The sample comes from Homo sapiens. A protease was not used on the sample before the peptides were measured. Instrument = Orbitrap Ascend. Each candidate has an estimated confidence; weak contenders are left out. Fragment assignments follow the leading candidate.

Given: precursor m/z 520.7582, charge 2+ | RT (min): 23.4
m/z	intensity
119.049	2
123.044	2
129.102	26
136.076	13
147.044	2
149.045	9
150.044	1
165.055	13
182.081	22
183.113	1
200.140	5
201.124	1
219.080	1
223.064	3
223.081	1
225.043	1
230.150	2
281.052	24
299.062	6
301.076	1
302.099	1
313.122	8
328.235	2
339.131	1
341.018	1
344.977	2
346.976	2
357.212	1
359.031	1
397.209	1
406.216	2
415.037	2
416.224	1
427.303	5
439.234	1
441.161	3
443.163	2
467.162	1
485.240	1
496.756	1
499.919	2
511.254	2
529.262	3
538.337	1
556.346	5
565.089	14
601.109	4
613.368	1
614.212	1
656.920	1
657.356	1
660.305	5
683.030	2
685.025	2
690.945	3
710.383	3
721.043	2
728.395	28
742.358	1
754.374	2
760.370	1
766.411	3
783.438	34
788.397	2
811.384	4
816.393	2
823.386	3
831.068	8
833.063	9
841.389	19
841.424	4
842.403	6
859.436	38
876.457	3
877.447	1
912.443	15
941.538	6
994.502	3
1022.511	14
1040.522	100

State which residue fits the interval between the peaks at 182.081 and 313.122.
The interval measures 131.041 and matches methionine (M), residue mass 131.040.

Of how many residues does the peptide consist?
9 amino acid residues.

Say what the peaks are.
y(1) = 182.081, y(2) = 313.122, y(5) = 614.212, y(8)^2 = 485.240, b(2) = 200.140, b(3) = 328.235, b(4) = 427.303, b(5) = 556.346, b(6) = 613.368, b(7) = 728.395, b(8) = 859.436, y(4)-H2O = 467.162, b(2)-NH3 = 183.113, b(5)-H2O = 538.337, b(7)-H2O = 710.383, b(8)-H2O = 841.424, b(8)-NH3 = 842.403, internal EGD = 302.099, internal KVE = 357.212, imm Y = 136.076

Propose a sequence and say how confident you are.
AKKVEGDMY
Confidence in the match: 99%

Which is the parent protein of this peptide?
CREB-binding protein (CREBBP, Q92793), residues 633 to 641.

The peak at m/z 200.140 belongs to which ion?
That's b(2) at m/z 200.140, in other words the first 2 residues (AK), charge 1+.

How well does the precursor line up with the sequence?
The calculated value is m/z 520.7577, and the resulting error is +1.0 ppm.